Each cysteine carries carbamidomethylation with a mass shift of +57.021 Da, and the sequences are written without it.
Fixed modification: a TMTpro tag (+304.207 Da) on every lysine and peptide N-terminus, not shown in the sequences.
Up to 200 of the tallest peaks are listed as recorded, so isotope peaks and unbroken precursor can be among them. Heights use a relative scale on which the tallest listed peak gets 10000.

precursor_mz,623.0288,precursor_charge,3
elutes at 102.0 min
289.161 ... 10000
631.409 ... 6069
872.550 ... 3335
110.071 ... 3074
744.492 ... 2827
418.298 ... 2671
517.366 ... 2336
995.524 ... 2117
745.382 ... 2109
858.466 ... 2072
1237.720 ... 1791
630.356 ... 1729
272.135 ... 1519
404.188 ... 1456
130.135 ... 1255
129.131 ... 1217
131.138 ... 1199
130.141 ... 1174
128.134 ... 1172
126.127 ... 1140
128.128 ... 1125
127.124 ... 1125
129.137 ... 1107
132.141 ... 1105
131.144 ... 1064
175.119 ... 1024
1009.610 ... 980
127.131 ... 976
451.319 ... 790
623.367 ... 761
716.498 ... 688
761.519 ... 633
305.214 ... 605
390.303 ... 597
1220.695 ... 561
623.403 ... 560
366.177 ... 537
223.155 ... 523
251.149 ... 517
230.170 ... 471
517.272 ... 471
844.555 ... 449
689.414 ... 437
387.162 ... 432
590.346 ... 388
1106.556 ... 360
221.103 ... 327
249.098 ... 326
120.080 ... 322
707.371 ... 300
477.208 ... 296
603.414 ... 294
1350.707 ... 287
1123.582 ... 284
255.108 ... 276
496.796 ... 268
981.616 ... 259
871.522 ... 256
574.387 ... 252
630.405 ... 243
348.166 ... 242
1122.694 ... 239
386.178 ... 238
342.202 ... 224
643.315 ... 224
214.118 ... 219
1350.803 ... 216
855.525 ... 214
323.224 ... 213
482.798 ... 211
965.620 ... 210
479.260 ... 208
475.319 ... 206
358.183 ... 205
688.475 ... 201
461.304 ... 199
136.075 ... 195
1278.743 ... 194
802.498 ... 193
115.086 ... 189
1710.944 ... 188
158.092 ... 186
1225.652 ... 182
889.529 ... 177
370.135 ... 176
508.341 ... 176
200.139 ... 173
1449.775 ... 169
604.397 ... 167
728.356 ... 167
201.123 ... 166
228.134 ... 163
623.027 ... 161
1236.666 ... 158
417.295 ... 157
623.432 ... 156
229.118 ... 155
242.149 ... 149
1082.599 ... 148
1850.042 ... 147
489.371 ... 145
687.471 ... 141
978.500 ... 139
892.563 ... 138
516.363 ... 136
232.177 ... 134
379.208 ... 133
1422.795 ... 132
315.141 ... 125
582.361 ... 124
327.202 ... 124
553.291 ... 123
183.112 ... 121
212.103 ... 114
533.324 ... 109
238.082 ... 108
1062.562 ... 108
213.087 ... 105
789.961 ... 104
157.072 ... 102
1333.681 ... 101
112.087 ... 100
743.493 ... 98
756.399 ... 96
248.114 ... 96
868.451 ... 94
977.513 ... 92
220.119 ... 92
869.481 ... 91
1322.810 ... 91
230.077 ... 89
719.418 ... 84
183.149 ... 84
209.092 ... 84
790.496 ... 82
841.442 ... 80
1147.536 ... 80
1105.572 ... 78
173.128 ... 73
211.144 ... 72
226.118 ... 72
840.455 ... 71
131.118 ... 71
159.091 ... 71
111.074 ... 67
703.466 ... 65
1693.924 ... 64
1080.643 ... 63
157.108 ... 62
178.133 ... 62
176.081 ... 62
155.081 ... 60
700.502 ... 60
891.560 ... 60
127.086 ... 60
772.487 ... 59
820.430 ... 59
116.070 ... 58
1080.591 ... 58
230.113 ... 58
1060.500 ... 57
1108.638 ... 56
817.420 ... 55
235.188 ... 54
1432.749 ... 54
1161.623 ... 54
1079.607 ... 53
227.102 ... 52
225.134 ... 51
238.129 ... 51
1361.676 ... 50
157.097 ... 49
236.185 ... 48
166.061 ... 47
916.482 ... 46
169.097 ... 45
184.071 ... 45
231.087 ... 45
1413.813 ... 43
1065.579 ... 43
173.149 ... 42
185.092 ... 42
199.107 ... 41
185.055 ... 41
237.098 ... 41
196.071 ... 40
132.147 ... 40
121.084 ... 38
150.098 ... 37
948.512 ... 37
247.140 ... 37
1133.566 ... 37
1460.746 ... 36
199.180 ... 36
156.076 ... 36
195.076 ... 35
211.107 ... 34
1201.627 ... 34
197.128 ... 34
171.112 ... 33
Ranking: {"LVNLQHLDLLN(+0.98)NR": "99%"}
Modifications: deamidation on N11 | Elemental formula: C76[13C]7H140N22[15N]2O24 | Theoretical neutral mass: 1866.0648 Da | Mass error: -0.1 ppm | Measured neutral mass: 1866.065 Da | Residues the ladder does not order: none
Interpreted peaks: y1 175.119 | y2 289.161 | y3 404.188 | y4 517.272 | y5 630.356 | y6 745.382 | y7 858.466 | y8 995.524 | y9 1123.582 | y10 1236.666 | y11 1350.707 | y12 1449.775 | b1 418.298 | b2 517.366 | b3 631.409 | b4 744.492 | b5 872.550 | b6 1009.610 | b7 1122.694 | b8 1237.720 | b9 1350.803 | b11++ 789.961 | y1-H2O 157.108 | y1-NH3 158.092 | y2-NH3 272.135 | y3-H2O 386.178 | y3-NH3 387.162 | y6-NH3 728.356 | y7-H2O 840.455 | y7-NH3 841.442 | y8-H2O 977.513 | y8-NH3 978.500 | y9-H2O 1105.572 | y9-NH3 1106.556 | y9-H2O++ 553.291 | y11-NH3 1333.681 | y12-NH3 1432.749 | b5-NH3 855.525 | b6-NH3++ 496.796 | b8-NH3 1220.695 | a1 390.303 | a2 489.371 | a3 603.414 | a4 716.498 | a5 844.555 | a6 981.616 | a9 1322.810 | prec+++ 623.027 | internal NL-CO 200.139 | internal LD-CO 201.123 | internal VN 214.118 | internal HL-CO 223.155 | internal NL 228.134 | internal LD 229.118 | internal N(+0.98)N 230.077 | internal LQ 242.149 | internal HL 251.149 | internal VNL 327.202 | internal LDL 342.202 | internal HLD 366.177 | internal LQH 379.208 | internal HLDL 479.260 | Imm-H 110.071 | Imm-R-NH3 112.087 | cleaved tag 305.214 | tag reporter 126.127 | tag reporter 127.124 | tag reporter 127.131 | tag reporter 128.128 | tag reporter 128.134 | tag reporter 129.131 | tag reporter 129.137 | tag reporter 130.135 | tag reporter 130.141 | tag reporter 131.138 | tag reporter 131.144 | tag reporter 132.141 | tag reporter 132.147 | Imm-H iso1 111.074

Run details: The sample was sourced from Mus musculus. Sample conditions: material: chondrocytes; extract: total protein (unenriched); fraction: 01. The proteins underwent trypsin digestion. The instrument in this experiment was Orbitrap Fusion Lumos.